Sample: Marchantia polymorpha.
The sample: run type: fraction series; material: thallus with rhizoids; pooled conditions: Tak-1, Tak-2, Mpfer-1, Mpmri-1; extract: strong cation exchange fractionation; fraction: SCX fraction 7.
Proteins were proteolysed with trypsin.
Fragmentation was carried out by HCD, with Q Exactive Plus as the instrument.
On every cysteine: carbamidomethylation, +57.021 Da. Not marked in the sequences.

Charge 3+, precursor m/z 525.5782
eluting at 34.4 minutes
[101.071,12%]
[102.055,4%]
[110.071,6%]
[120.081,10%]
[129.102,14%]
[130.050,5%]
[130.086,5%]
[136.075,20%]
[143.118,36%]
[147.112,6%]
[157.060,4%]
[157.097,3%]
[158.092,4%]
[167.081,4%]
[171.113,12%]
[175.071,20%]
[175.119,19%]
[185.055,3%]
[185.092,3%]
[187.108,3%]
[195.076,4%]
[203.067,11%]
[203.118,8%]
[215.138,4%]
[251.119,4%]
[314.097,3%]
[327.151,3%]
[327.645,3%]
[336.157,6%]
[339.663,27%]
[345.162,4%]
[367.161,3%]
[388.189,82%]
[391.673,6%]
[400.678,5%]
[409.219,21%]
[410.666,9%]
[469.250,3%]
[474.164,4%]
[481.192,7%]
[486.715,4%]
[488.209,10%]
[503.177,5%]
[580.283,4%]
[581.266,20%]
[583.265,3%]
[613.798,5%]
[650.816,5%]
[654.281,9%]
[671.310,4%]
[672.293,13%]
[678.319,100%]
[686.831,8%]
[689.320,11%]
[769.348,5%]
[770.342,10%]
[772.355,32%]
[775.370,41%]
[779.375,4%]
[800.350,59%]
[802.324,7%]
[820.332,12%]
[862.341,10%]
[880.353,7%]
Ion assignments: y1 +R at 175.119, y3 +SF at 409.219, y5 +GD at 581.266, y6 +P at 678.319, y6++ at 339.663, y7 +P at 775.370, y7++ at 388.189, y12++ at 686.831, b2 +DS at 203.067, b4 +ER at 488.209, b6 +PS at 672.293, b7 +Q at 800.350, b7++ at 400.678, y1-NH3 at 158.092, y11-NH3++ at 613.798, b2-H2O at 185.055, b3-H2O at 314.097, b6-H2O at 654.281, b6-H2O++ at 327.645, b7-H2O++ at 391.673, a2 at 175.071, a7 at 772.355, internal-PS-CO at 157.097, internal-PS-H2O at 167.081, internal-PS at 185.092, internal-PPGD at 367.161, internal-RPSQ at 469.250, imm. Q at 101.071, imm. E at 102.055, imm. F at 120.081
Possible identities:
1. DSERPSQPPGDSFR [0.99]
Modifications: none
Calculated monoisotopic mass: 1573.7121 Da
Error: +0.4 ppm
Bond coverage: 8 of 13
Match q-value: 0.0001
Measured neutral mass: 1573.713 Da
Order not shown by the fragments: D1-S2, E3-R4, P5-S6, G10-D11, S12-F13